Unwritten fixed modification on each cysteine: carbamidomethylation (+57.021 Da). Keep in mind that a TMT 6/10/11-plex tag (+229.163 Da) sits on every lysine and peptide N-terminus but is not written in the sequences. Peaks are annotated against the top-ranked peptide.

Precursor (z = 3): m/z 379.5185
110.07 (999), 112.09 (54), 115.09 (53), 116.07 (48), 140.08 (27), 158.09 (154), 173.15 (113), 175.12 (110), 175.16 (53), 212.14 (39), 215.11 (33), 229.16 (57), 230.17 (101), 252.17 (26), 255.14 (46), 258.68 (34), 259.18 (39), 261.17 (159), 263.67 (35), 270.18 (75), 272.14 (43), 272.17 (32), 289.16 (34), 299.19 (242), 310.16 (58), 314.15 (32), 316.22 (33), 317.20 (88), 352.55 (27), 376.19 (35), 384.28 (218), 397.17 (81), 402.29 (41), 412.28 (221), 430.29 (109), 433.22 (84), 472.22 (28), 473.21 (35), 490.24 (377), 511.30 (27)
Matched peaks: 110.07 is imm H, 490.24 is y6, 412.28 is b2-98, 158.09 is y1-17, 175.12 is y1, 230.17 is whole tag, 433.22 is y5, 397.17 is b1, 112.09 is imm R-17, 272.14 is y3-17, 376.19 is y4, 473.21 is y6-17, 289.16 is y3, 215.11 is y2-17, 314.15 is y7^2, 472.22 is y6-18
Candidates:
1. S(+79.97)IHGGSGGR, 0.99
Elemental formula: C40[13C]4H75N15[15N]O17P
Mass error: -0.1 ppm
Protein match: Keratin, type I cytoskeletal 19 (KRT19, P08727)
Residues: 35-43
Protein's organism: Homo sapiens

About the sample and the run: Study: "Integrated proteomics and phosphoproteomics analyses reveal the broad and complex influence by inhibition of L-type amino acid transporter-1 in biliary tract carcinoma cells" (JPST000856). Material from Homo sapiens was analysed. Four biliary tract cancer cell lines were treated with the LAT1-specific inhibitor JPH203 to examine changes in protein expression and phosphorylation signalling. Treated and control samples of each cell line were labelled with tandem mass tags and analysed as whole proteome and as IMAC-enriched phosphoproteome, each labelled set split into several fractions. The sample: strain: HuCCT1; material: biliary tract cancer cells; extract: IMAC phosphopeptide enrichment. Proteolysis was carried out with trypsin. Instrument: Q Exactive.